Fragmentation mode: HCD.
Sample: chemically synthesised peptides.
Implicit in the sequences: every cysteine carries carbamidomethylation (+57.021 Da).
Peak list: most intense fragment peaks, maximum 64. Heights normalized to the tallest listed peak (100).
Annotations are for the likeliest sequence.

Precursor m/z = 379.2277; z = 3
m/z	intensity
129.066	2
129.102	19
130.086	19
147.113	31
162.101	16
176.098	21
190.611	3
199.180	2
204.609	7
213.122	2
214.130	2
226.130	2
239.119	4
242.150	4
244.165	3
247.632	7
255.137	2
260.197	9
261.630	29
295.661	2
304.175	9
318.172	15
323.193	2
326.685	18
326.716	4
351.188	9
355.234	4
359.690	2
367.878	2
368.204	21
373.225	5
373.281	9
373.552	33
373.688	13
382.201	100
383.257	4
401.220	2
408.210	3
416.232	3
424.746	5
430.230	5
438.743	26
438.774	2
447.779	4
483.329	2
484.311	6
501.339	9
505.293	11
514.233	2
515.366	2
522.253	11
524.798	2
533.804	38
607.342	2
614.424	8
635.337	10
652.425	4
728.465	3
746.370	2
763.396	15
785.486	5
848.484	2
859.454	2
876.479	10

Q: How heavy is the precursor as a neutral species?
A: 1134.661 Da [(m/z − 1.00728) × 3].

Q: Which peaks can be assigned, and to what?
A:
- 147.11: y1
- 260.20: y2
- 373.28: y3
- 501.34: y4
- 614.42: y5
- 728.47: y6
- 785.49: y7
- 214.13: b2
- 351.19: b3
- 176.10: b3++
- 408.21: b4
- 204.61: b4++
- 522.25: b5
- 261.63: b5++
- 635.34: b6
- 318.17: b6++
- 763.40: b7
- 382.20: b7++
- 876.48: b8
- 438.74: b8++
- 129.10: y1-H2O
- 130.09: y1-NH3
- 483.33: y4-H2O
- 484.31: y4-NH3
- 746.37: b7-NH3
- 373.69: b7-NH3++
- 859.45: b8-NH3
- 430.23: b8-NH3++
- 323.19: a3
- 607.34: a6
- 848.48: a8
- 373.23: precursor-H2O+++
- 373.55: precursor-NH3+++
- 242.15: internal-LQ
- 355.23: internal-LQL

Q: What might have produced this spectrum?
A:
  RGHGNLQLIK 99%

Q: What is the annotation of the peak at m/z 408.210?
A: The ion b4 gives the peak at m/z 408.210; it corresponds to the first 4 residues (RGHG), charge 1+.

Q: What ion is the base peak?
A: m/z 382.201 is due to b7++, that is, the first 7 residues (RGHGNLQ), charge 2+.

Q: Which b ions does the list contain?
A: b2, b3, b4, b5, b6, b7 and b8.

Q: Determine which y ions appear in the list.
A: y1, y2, y3, y4, y5, y6 and y7.